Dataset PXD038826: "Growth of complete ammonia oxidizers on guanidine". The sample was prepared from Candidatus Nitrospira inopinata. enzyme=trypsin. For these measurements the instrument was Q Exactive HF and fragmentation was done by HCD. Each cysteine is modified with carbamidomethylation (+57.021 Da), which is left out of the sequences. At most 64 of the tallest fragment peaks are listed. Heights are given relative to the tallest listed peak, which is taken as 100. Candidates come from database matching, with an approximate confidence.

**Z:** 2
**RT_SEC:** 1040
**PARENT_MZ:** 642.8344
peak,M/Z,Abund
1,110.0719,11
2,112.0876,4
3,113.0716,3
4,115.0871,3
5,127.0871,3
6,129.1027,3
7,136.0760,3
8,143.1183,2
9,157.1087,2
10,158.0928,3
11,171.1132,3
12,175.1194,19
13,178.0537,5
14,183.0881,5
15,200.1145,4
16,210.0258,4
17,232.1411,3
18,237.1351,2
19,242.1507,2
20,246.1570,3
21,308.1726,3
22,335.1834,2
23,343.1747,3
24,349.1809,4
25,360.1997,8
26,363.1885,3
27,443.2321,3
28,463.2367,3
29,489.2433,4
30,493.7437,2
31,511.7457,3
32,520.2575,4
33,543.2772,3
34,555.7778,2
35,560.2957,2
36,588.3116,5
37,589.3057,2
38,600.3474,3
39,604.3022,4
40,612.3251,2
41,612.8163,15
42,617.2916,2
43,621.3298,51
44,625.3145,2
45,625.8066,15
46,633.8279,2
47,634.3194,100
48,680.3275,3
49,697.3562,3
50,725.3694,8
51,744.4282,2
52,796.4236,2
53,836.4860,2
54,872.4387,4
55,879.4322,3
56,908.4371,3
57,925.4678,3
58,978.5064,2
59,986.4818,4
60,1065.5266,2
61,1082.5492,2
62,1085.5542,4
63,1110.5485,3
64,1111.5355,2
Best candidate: [Carbamyl]-RVNFHVENAR
Posterior probability: 80%
Neutral mass: 1283.654 Da
Labelled peaks: y1 = 175.12, y2 = 246.16, y3 = 360.20, y4 = 489.24, y5 = 588.31, y6 = 725.37, y6++ = 363.19, y7 = 872.44, y8 = 986.48, y8++ = 493.74, y9 = 1085.55, y9++ = 543.28, b1 = 200.11, b4 = 560.30, b5 = 697.36, b5++ = 349.18, b6 = 796.42, b7 = 925.47, b7++ = 463.24, b8++ = 520.26, b9 = 1110.55, b9++ = 555.78, y1-H2O = 157.11, y1-NH3 = 158.09, y3-NH3 = 343.17, b5-NH3 = 680.33, b7-NH3 = 908.44, b8-NH3++ = 511.75, a9 = 1082.55, prec-H2O++ = 633.83, prec-NH3++ = 634.32, internal HV = 237.14, H immonium = 110.07, R-NH3 immonium = 112.09